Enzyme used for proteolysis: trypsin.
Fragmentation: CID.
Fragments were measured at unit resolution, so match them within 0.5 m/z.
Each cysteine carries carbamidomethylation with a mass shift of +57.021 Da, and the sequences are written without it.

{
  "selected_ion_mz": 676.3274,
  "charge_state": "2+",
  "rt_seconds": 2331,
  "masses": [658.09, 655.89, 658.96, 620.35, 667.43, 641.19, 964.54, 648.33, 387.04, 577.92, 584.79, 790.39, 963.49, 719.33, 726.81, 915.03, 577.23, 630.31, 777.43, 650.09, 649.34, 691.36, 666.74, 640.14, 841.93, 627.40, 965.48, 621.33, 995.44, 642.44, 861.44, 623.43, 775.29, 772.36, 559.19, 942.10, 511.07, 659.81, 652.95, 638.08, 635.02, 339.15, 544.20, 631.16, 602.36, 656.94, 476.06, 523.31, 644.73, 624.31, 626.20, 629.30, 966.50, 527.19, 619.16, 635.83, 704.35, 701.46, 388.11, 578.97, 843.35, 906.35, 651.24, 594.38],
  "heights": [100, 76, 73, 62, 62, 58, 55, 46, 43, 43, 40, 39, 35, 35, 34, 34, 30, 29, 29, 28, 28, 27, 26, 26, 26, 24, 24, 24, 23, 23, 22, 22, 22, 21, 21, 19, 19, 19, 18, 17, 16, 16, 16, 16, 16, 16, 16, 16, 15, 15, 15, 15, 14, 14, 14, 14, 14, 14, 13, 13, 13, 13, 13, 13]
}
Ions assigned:
y6: 704.35
y7 +A: 775.29
y9 +GY: 995.44
b6: 577.23
b7 +A: 648.33
b8 +A: 719.33
b4-H2O: 339.15
b6-H2O: 559.19
b7-H2O: 630.31
precursor-H2O^2: 667.43
Top hit: TAALGYAADDEVR - good
Calculated mass: 1350.6416 Da | Mass error: -1.0 ppm | Share of listed intensity explained: 17% | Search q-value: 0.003 | Observed mass: 1350.640 Da | Stretches of unproven order: T1-L4, G5-Y6, D9-R13